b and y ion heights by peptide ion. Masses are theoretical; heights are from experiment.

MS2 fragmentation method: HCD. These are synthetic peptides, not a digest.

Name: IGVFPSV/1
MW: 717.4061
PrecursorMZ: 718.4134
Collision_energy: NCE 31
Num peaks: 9
171.113 6 b2
205.118 11 y2
270.181 35 b3
302.171 100 y3
417.250 4 b4
449.239 25 y4
514.302 2 b5
601.334 1 b6
605.329 1 y6

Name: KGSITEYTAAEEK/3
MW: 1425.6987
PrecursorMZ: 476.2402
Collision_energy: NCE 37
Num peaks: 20
137.081 15 b3++
147.113 37 y1
186.124 7 b2
203.103 5 y3++
273.156 9 b3
276.155 74 y2
324.664 2 y6++
386.240 29 b4
405.198 25 y3
406.195 4 y7++
440.724 2 b8++
476.235 100 y4
487.287 15 b5
547.272 84 y5
616.330 63 b6
648.320 60 y6
779.393 15 b7
811.383 13 y7
880.441 2 b8
940.426 2 y8

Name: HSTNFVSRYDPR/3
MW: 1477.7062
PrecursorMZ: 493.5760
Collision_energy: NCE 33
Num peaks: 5
175.119 14 y1
225.098 13 b2
272.172 100 y2
587.257 3 b5
604.278 21 b10++

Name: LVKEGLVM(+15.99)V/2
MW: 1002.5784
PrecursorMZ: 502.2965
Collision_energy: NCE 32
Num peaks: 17
118.086 17 y1
213.160 34 b2
265.122 94 y2
320.705 2 b6++
341.255 3 b3
364.190 8 y3
370.239 4 b7++
443.757 4 b8++
470.297 42 b4
527.319 91 b5
534.296 3 y5
640.403 44 b6
663.338 3 y6
739.471 61 b7
791.433 100 y7
886.507 8 b8
890.502 24 y8

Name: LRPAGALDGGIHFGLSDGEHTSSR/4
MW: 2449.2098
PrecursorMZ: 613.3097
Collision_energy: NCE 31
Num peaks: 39
175.119 23 y1
262.151 6 y2
270.192 30 b2
294.148 72 y5++
349.183 36 y3
387.180 86 y7++
444.694 6 y8++
450.231 100 y4
454.751 10 b10++
477.220 87 y13+++
488.210 30 y9++
552.929 67 y16+++
566.341 44 b6
573.263 55 y11++
579.823 64 b12++
587.290 44 y5
591.271 16 y17+++
646.797 68 y12++
653.357 31 b13++
667.669 9 b20+++
681.867 16 b14++
701.352 13 b21+++
715.326 48 y13++
716.332 21 y6
727.682 13 y22+++
738.410 19 b15++
771.868 7 y14++
773.354 17 y7
794.452 75 b8
828.890 10 y16++
839.439 56 b17++
867.950 17 b18++
886.403 19 y17++
908.495 56 b10
932.471 30 b19++
975.413 18 y9
1021.579 51 b11
1145.518 10 y11
1292.587 7 y12

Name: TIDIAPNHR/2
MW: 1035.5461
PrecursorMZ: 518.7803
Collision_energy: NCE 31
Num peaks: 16
175.119 16 y1
215.139 25 b2
262.140 3 y4++
297.659 4 y5++
330.166 43 b3
354.201 2 y6++
411.714 11 y7++
426.221 20 y3
443.250 5 b4
468.257 3 y8++
514.287 2 b5
523.274 59 y4
594.311 51 y5
707.395 27 y6
822.422 100 y7
935.506 1 y8

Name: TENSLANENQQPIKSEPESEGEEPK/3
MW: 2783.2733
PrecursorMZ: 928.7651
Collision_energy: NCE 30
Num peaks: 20
231.098 77 b2
244.166 68 y2
345.140 17 b3
432.173 32 b4
545.257 6 b5
559.272 19 y5
673.310 17 y12++
775.347 11 y7
778.378 36 y14++
963.458 26 y17++
1001.442 87 y9
1027.979 19 y18++
1085.001 60 y19++
1120.519 100 y20++
1177.061 23 y21++
1217.517 30 y11
1220.577 30 y22++
1277.599 21 y23++
1345.612 15 y12
1555.749 11 y14

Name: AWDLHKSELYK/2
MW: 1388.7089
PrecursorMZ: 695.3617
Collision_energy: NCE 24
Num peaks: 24
147.113 63 y1
258.124 48 b2
310.176 64 y2
373.151 100 b3
423.260 26 y3
452.748 17 y7++
486.235 13 b4
509.290 60 y8++
540.777 11 b9++
552.303 8 y4
566.803 100 y9++
622.309 52 b10++
623.294 47 b5
639.335 60 y5
659.843 43 y10++
751.389 28 b6
767.430 80 y6
838.421 4 b7
904.489 98 y7
967.463 25 b8
1017.573 30 y8
1080.547 44 b9
1132.600 66 y9
1243.611 60 b10

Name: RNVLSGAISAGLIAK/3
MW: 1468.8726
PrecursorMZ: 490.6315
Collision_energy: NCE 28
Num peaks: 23
147.113 5 y1
218.150 10 y2
242.156 3 b4++
314.182 1 b6++
330.208 3 y7++
331.234 7 y3
349.701 8 b7++
370.220 11 b3
386.750 4 y8++
444.318 1 y4
449.759 6 b9++
483.304 7 b4
501.340 28 y5
570.336 6 b5
572.377 27 y6
627.357 40 b6
659.409 95 y7
698.394 100 b7
772.493 15 y8
811.478 13 b8
900.551 1 y10
987.583 3 y11
1026.569 1 b11

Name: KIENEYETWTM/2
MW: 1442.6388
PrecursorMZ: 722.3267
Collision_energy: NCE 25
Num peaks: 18
150.058 29 y1
242.186 2 b2
251.106 100 y2
371.229 5 b3
437.185 10 y3
453.714 4 b7++
485.272 1 b4
504.238 6 b8++
538.233 3 y4
597.277 10 b9++
614.314 6 b5
647.801 23 b10++
777.378 7 b6
830.339 2 y6
906.420 29 b7
1007.468 56 b8
1193.547 55 b9
1294.595 9 b10